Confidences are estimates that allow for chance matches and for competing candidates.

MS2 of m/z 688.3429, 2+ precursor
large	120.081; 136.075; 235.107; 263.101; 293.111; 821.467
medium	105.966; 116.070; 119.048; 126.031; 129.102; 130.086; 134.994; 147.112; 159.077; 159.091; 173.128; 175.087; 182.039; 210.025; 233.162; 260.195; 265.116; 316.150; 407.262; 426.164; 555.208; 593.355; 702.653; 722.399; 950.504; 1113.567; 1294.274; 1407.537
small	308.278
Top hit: DFYEVESVFLK
ID confidence: 0.99
PTMs: none | Molecular formula: C66H94N12O20 | Calculated mass: 1374.6707 Da | Precursor error: +0.4 ppm | Intensity explained: 85% | Bond coverage: 8 of 10 | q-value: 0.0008 | From protein: Probable serine/threonine-protein kinase abkD (abkD, Q54P00) | Species: Dictyostelium discoideum | Measured neutral mass: 1374.671 Da
Peak assignments: {"147.112": "y1", "260.195": "y2", "407.262": "y3", "593.355": "y5", "722.399": "y6", "821.467": "y7", "950.504": "y8", "1113.567": "y9", "263.101": "b2", "426.164": "b3", "555.208": "b4", "129.102": "y1-H2O", "130.086": "y1-NH3", "235.107": "a2", "265.116": "int YE-CO", "293.111": "int YE", "316.150": "int VES", "120.081": "imm F", "136.075": "imm Y"}

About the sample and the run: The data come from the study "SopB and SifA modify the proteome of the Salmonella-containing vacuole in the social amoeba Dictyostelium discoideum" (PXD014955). Species in the dataset: Dictyostelium discoideum and Salmonella enterica subsp. enterica serovar Typhimurium str. 14028S. Vacuole-enriched fractions run on NuPAGE 4-12% gel, each lane cut into 10 slices, reduced, alkylated, in-gel trypsin digestion, C18 desalting; nano-LC (EASY-nLC 1000, 15 cm C18, 30 min gradient) on Q Exactive Plus, DDA top-10 HCD. Conditions of this sample: fraction: gel slice 5. Protease: trypsin. For these spectra the fragmentation method was HCD.